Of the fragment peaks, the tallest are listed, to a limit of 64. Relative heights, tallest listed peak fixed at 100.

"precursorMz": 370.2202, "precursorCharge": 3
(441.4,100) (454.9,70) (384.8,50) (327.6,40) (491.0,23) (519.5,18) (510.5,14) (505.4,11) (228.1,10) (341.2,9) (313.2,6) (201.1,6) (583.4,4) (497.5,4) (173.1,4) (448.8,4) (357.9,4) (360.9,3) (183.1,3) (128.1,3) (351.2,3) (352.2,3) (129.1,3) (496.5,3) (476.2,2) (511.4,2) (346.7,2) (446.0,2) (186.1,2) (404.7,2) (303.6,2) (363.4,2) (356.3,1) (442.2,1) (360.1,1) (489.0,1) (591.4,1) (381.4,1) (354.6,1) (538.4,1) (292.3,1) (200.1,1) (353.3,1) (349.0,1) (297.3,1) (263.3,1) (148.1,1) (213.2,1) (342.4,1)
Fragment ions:
* 583.4 = y5
* 384.8 = y7^2+
* 441.4 = y8^2+
* 491.0 = y9^2+
* 327.6 = y9^3+
* 519.5 = y10^2+
* 228.1 = b3
* 341.2 = b4
* 510.5 = y10-18^2+
* 313.2 = a4
Candidate sequences:
1. AGVIGKPDPVR, 0.99
Modified residues: none
Precursor error: -1.1 ppm
Bonds covered: 5 of 10
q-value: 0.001
Taxon: Bacillus subtilis
Measured neutral mass: 1107.639 Da
Specificity: one end was not made by the enzyme
Order not fixed by the main ion series: G5-K6, P7-R11

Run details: Sample: Bacillus subtilis subsp. subtilis str. 168. Conditions of this sample: strain: 168 trp+; material: cells (intracellular proteins); extract: Arg-C digest; method: LTQ Orbitrap Elite, CID. Fragmentation was carried out by CID. Fragment m/z values are accurate only to about 0.5.